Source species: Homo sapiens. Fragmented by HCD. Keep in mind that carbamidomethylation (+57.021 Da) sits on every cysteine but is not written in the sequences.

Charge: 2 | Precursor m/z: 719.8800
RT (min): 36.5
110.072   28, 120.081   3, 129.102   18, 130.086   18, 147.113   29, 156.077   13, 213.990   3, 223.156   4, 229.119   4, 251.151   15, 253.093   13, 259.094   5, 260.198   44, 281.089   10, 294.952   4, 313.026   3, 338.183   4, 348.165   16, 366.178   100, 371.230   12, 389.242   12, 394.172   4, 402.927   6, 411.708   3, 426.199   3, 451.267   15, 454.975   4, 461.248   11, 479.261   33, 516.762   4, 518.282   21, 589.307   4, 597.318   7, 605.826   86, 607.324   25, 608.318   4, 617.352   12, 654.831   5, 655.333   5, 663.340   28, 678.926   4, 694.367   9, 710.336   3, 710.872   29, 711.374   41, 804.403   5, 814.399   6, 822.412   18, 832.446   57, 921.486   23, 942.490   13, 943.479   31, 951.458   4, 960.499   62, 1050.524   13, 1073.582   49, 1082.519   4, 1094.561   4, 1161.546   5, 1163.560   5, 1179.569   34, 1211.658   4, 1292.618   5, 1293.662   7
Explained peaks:
147.113 → y1 +K
260.198 → y2 +L
389.242 → y3 +E
518.282 → y4 +E
617.352 → y5 +V
832.446 → y7 +SQ
960.499 → y8 +Q
1073.582 → y9 +L
605.826 → y10^2 +H
663.340 → y11^2 +D
229.119 → b2 +ID
366.178 → b3 +H
479.261 → b4 +L
607.324 → b5 +Q
822.412 → b7 +SQ
411.708 → b7^2
921.486 → b8 +V
461.248 → b8^2
1050.524 → b9 +E
1179.569 → b10 +E
129.102 → y1-H2O
130.086 → y1-NH3
371.230 → y3-H2O
942.490 → y8-H2O
943.479 → y8-NH3
597.318 → y10-NH3^2
654.831 → y11-NH3^2
348.165 → b3-H2O
589.307 → b5-H2O
804.403 → b7-H2O
516.762 → b9-H2O^2
1161.546 → b10-H2O
338.183 → a3
451.267 → a4
710.872 → p-H2O^2
711.374 → p-NH3^2
223.156 → internal HL-CO
251.151 → internal HL
253.093 → internal DH
259.094 → internal EE
110.072 → imm H
655.333 → y11-NH3^2 isotope
Possible identities:
1. IDHLQSQVEELK 0.99
Modified residues: none
Chemical formula: C62H103N17O22
Calculated mass: 1437.7464 Da
Share of listed intensity explained: 90%
Protein: Cerebellar degeneration-related protein 2 (CDR2, Q01850)
Protein positions: 126-137
Neutral mass: 1437.745 Da
Order not shown by the fragments: S6-Q7